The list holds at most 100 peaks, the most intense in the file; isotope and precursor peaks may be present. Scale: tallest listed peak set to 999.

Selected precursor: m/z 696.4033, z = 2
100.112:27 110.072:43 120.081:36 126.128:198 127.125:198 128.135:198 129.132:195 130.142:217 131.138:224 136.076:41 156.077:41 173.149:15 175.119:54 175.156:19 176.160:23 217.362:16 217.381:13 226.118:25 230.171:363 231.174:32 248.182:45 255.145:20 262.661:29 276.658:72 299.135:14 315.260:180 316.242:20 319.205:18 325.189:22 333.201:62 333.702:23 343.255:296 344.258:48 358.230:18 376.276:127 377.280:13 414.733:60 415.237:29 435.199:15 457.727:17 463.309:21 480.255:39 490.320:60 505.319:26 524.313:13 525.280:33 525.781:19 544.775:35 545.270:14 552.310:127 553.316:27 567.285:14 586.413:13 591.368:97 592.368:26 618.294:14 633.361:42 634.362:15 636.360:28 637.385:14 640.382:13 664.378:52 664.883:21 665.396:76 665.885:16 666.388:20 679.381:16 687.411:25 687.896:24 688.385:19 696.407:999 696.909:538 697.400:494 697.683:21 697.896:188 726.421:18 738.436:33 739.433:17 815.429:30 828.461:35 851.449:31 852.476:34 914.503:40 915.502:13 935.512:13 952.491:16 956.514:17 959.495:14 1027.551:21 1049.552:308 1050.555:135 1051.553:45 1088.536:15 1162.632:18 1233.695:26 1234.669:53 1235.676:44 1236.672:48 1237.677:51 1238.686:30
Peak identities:
ion	m/z
parent²⁺	696.407
parent²⁺+i	696.909
whole tag	230.171
y7	1049.552
b1	343.255
reporter	131.138
reporter	130.142
reporter	126.128
reporter	127.125
reporter	128.135
reporter	129.132
a1	315.260
y7+i	1050.555
y1	376.276
b1+i	344.258
y7+2i	1051.553
b5-H2O	738.436
y7²⁺	525.280
whole tag+i	231.174
y5	851.449
y3	636.360
y2	505.319
parent-NH3²⁺	687.896
y7²⁺+i	525.781
b5-H2O+i	739.433
y6	952.491
y1+i	377.280
Call: (+229.16)-IPTSQMEK(+229.16)
Reliability: 99%
Modified residues: a TMT 6/10/11-plex tag on the N-terminus and a TMT 6/10/11-plex tag on K8 | Formula: C55[13C]8H108N12[15N]2O18S | Monoisotopic mass: 1390.7896 Da | Precursor mass error: +1.8 ppm | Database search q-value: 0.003 | Protein: Growth factor receptor-bound protein 10 (Grb10, P0CE43) | Residues: 161-168 | Organism: Rattus norvegicus | Measured neutral mass: 1390.792 Da

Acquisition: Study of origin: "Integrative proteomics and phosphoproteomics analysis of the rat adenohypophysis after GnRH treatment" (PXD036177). The sample originates from Rattus norvegicus. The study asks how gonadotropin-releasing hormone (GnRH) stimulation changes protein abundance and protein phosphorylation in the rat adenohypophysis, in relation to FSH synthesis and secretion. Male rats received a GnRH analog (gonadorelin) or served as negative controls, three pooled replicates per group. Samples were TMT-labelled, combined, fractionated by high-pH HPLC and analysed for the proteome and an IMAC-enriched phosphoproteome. Recorded for this sample: material: adenohypophysis; multiplexed conditions: negative control and GnRH (gonadorelin) treated. Peptides were generated by digestion with trypsin. The fragmentation method was HCD, and the measurements were made on Q Exactive HF.